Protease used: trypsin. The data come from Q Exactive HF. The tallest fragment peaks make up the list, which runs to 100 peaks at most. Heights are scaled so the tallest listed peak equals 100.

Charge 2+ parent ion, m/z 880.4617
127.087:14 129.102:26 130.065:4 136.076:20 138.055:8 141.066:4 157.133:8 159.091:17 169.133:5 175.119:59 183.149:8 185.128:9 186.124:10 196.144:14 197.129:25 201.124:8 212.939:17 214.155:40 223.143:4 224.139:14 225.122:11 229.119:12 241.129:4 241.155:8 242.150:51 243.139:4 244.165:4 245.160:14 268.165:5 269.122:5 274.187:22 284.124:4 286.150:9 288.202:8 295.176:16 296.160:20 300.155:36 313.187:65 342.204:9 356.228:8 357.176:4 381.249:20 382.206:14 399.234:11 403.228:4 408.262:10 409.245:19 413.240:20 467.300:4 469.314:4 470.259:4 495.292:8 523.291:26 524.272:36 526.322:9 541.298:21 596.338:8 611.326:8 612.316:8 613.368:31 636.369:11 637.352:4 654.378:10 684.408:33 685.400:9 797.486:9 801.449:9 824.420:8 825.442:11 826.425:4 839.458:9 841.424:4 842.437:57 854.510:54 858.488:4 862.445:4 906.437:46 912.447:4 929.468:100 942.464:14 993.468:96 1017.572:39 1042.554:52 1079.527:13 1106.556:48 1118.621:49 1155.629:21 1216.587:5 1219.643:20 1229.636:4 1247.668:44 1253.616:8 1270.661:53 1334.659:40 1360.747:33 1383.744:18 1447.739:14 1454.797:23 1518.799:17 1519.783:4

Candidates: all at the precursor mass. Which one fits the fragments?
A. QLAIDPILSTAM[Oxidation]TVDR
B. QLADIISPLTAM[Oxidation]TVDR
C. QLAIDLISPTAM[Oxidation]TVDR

Answer: C
The counts of b and y ions that match are 9 for A, 10 for B and 14 for C.

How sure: 0.90
Annotated peaks:
y1: 175.119
y8: 906.437
y9: 993.468
y10: 1106.556
y11: 1219.643
y12: 1334.659
y13: 1447.739
y14: 1518.799
b2: 242.150
b3: 313.187
b5: 541.298
b6: 654.378
b8: 854.510
b12: 1270.661
y8-64: 842.437
y9-64: 929.468
y10-64: 1042.554
y13-64: 1383.744
b2-18: 224.139
b2-17: 225.122
b3-18: 295.176
b3-17: 296.160
b4-18: 408.262
b4-17: 409.245
b5-18: 523.291
b5-17: 524.272
b6-18: 636.369
b6-17: 637.352
a2: 214.155
int. LA-28: 157.133
int. LA: 185.128
int. IS: 201.124
int. ID: 229.119
int. AID: 300.155
int. IDL: 342.204
int. SPTA: 357.176
int. LAID: 413.240